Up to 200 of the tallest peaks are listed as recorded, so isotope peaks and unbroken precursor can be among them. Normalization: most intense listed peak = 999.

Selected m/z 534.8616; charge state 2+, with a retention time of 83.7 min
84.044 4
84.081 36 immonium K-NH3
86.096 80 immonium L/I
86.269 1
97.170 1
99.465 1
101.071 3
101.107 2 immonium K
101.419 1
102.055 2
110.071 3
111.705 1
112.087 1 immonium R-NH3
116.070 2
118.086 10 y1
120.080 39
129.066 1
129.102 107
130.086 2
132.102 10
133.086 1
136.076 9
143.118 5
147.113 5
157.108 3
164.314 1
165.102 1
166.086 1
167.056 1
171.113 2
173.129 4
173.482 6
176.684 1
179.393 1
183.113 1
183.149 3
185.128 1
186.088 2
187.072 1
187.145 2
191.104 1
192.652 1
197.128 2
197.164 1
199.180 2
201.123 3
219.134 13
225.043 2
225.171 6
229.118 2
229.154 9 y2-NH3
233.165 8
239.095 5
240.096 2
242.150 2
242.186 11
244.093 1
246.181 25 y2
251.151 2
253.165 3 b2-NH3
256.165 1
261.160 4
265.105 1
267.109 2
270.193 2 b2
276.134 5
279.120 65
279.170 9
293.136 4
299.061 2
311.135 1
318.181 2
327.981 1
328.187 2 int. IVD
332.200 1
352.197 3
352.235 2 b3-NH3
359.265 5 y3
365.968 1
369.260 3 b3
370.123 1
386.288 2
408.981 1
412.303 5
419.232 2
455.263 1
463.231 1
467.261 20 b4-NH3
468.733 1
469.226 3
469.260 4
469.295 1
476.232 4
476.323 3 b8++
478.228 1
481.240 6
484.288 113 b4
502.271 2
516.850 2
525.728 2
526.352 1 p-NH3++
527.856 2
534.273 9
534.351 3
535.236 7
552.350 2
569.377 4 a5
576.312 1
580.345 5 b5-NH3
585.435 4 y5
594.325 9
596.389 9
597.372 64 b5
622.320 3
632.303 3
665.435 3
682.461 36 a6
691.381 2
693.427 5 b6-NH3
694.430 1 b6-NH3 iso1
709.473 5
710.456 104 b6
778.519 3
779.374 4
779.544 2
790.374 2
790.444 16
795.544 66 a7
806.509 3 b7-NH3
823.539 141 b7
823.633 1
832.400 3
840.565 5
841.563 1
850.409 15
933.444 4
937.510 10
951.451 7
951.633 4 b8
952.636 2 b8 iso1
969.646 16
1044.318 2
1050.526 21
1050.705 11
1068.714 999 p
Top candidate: RIVDILLKV
Posterior probability: 0.99
Elemental formula: C50H93N13O12 | Monoisotopic mass: 1067.7067 Da | Intensity explained: 74% | Backbone bonds with an ion: 7 of 8 | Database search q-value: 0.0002 | Taxon: Homo sapiens | Neutral mass: 1067.709 Da | Order taken from the database: R1-I2
Probably mixed in: FLGEGQFATV (2+, m/z 534.77): 219.134 (y2), 261.160 (b2), 318.181 (b3), 622.320 (y6), 632.303 (b6), 779.374 (b7), 850.409 (b8), 951.451 (b9)

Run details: Sample source (organism): Homo sapiens. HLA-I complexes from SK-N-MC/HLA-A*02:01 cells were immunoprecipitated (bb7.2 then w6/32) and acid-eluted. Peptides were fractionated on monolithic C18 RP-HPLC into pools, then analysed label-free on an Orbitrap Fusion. The workflow contained no protease digestion step. Measurements were performed with Orbitrap Fusion as the instrument.